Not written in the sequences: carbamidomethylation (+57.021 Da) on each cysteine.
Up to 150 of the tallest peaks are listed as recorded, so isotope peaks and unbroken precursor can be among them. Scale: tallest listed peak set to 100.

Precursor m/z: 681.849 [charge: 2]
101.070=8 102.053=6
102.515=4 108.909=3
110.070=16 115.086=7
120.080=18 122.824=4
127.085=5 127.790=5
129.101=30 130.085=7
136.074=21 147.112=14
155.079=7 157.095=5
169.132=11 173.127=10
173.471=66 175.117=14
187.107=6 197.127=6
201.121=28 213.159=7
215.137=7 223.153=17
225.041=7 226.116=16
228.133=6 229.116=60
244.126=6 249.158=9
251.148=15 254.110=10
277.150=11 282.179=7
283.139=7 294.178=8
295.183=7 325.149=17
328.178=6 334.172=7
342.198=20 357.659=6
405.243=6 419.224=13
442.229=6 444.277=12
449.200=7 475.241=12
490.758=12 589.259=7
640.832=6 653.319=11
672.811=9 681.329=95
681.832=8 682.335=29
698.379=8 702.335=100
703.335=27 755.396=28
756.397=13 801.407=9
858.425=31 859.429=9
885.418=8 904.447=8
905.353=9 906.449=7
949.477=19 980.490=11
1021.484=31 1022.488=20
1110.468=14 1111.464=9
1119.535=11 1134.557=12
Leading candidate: VEIYGVPADNASK
Probability correct: 0.99
Close rivals: none
Formula: C60H95N15O21; Monoisotopic mass: 1361.6827 Da; Matched intensity: 38%
Peak assignments: 102.053 imm(E); 129.101 y1-H2O; 130.085 y1-NH3; 136.074 imm(Y); 147.112 y1; 201.121 a2; 229.116 b2; 334.172 int IYG; 342.198 b3; 419.224 y4; 702.335 y7; 703.335 y7 isotope; 801.407 y8; 858.425 y9; 859.429 y9 isotope; 1021.484 y10; 1022.488 y10 isotope; 1134.557 y11

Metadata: The sample was sourced from Labeo rohita. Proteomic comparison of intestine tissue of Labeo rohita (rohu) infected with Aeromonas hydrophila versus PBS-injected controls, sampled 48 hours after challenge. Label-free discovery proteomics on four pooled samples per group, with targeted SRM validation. Protein cleavage by trypsin. MS/MS on Orbitrap Fusion, fragmentation by HCD.